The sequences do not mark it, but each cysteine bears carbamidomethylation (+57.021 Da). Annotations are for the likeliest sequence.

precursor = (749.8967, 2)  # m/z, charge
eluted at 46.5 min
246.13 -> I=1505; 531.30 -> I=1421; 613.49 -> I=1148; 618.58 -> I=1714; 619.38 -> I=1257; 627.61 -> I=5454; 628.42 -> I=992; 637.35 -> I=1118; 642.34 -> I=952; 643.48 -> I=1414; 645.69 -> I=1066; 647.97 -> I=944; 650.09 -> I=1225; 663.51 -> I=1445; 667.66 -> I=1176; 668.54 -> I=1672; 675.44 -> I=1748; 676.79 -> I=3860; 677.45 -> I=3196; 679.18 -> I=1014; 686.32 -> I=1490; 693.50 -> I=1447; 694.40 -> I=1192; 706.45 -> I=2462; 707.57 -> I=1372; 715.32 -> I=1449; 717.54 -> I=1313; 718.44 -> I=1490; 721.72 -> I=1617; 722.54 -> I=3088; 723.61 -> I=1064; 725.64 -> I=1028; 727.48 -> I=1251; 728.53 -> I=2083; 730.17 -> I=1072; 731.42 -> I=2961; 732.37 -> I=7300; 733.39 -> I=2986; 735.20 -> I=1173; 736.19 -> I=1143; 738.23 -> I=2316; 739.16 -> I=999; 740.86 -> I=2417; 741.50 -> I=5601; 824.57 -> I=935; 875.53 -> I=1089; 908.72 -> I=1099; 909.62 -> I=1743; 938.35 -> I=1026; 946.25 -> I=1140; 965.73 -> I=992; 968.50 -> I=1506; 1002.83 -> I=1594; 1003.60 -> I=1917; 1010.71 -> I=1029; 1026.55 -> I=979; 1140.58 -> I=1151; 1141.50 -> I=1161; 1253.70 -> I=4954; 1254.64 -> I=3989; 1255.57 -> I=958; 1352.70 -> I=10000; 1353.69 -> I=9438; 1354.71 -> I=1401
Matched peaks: 246.13 y2, 627.61 b11++, 650.09 y11++, 675.44 b6, 676.79 b12++, 706.45 y12++, 740.86 precursor-H2O++, 824.57 y7, 1026.55 b9, 1140.58 b10, 1253.70 b11, 1254.64 b11 isotope, 1352.70 b12, 1353.69 b12 isotope
Possible sequences:
1) SLVEFVHVDNLVQ (confidence 0.99)
PTMs: none
Chemical formula: C68H107N17O21
Bonds covered: 7 of 12
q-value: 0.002
Precursor neutral mass: 1497.779 Da
Residues whose order the peaks leave open: V3-V6, H7-D9

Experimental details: Conditions of this sample: run type: standard; material: synthetic tryptic peptide pool. Instrument and fragmentation method: Orbitrap Fusion ETD, CID. Fragment tolerance: 0.5 m/z. Source: synthetic peptides.